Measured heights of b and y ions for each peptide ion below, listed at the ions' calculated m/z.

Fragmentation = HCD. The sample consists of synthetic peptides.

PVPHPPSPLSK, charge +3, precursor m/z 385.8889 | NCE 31
m/z: 147.113, i: 9, id: y1
m/z: 197.128, i: 21, id: b2
m/z: 216.124, i: 4, id: b4++
m/z: 222.644, i: 1, id: y4++
m/z: 234.145, i: 12, id: y2
m/z: 264.650, i: 1, id: b5++
m/z: 294.181, i: 2, id: b3
m/z: 314.687, i: 5, id: y6++
m/z: 347.229, i: 1, id: y3
m/z: 356.692, i: 5, id: b7++
m/z: 363.213, i: 46, id: y7++
m/z: 405.219, i: 1, id: b8++
m/z: 431.240, i: 16, id: b4
m/z: 431.743, i: 16, id: y8++
m/z: 444.282, i: 18, id: y4
m/z: 480.269, i: 12, id: y9++
m/z: 528.293, i: 1, id: b5
m/z: 529.803, i: 4, id: y10++
m/z: 531.314, i: 8, id: y5
m/z: 628.366, i: 34, id: y6
m/z: 712.378, i: 4, id: b7
m/z: 725.419, i: 100, id: y7
m/z: 862.478, i: 3, id: y8

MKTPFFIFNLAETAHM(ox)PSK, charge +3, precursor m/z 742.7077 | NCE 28
m/z: 147.113, i: 13, id: y1
m/z: 260.143, i: 72, id: b2
m/z: 331.198, i: 26, id: y3
m/z: 361.190, i: 51, id: b3
m/z: 478.233, i: 5, id: y4
m/z: 494.232, i: 6, id: y9++
m/z: 615.292, i: 14, id: y5
m/z: 681.330, i: 4, id: y12++
m/z: 686.329, i: 14, id: y6
m/z: 787.377, i: 12, id: y7
m/z: 811.406, i: 5, id: y14++
m/z: 933.466, i: 100, id: y16++
m/z: 948.463, i: 10, id: b16++
m/z: 983.990, i: 55, id: y17++
m/z: 987.456, i: 28, id: y9
m/z: 1048.038, i: 10, id: y18++
m/z: 1126.575, i: 6, id: b9
m/z: 1214.583, i: 10, id: y11
m/z: 1361.652, i: 10, id: y12

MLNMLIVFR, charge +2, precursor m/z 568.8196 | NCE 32
m/z: 175.119, i: 30, id: y1
m/z: 245.132, i: 35, id: b2
m/z: 359.175, i: 34, id: b3
m/z: 421.256, i: 13, id: y3
m/z: 490.215, i: 12, id: b4
m/z: 534.340, i: 39, id: y4
m/z: 647.424, i: 55, id: y5
m/z: 778.464, i: 22, id: y6
m/z: 892.507, i: 100, id: y7

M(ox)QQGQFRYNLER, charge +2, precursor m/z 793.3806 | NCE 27
m/z: 175.119, i: 100, id: y1
m/z: 276.101, i: 18, id: b2
m/z: 304.162, i: 7, id: y2
m/z: 404.160, i: 10, id: b3
m/z: 417.246, i: 6, id: y3
m/z: 531.289, i: 10, id: y4
m/z: 591.804, i: 11, id: y9++
m/z: 655.834, i: 8, id: y10++
m/z: 694.352, i: 15, id: y5
m/z: 706.325, i: 5, id: b11++
m/z: 719.863, i: 7, id: y11++
m/z: 892.409, i: 9, id: b7
m/z: 1411.642, i: 37, id: b11

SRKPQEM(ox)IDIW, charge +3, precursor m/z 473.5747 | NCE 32
m/z: 205.097, i: 65, id: y1
m/z: 244.140, i: 7, id: b2
m/z: 299.177, i: 4, id: b5++
m/z: 318.181, i: 4, id: y2
m/z: 363.698, i: 7, id: b6++
m/z: 372.235, i: 11, id: b3
m/z: 437.216, i: 28, id: b7++
m/z: 493.758, i: 17, id: b8++
m/z: 551.271, i: 100, id: b9++
m/z: 597.347, i: 12, id: b5
m/z: 607.814, i: 3, id: b10++
m/z: 726.389, i: 11, id: b6
m/z: 873.425, i: 6, id: b7
m/z: 986.509, i: 2, id: b8
m/z: 1101.536, i: 12, id: b9

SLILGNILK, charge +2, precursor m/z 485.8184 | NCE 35
m/z: 147.113, i: 12, id: y1
m/z: 201.123, i: 92, id: b2
m/z: 244.166, i: 1, id: y4++
m/z: 260.197, i: 19, id: y2
m/z: 314.207, i: 25, id: b3
m/z: 329.218, i: 1, id: y6++
m/z: 373.281, i: 6, id: y3
m/z: 385.760, i: 3, id: y7++
m/z: 427.292, i: 1, id: b4
m/z: 487.324, i: 5, id: y4
m/z: 544.345, i: 75, id: y5
m/z: 598.356, i: 1, id: b6
m/z: 657.429, i: 100, id: y6
m/z: 711.440, i: 1, id: b7
m/z: 770.513, i: 74, id: y7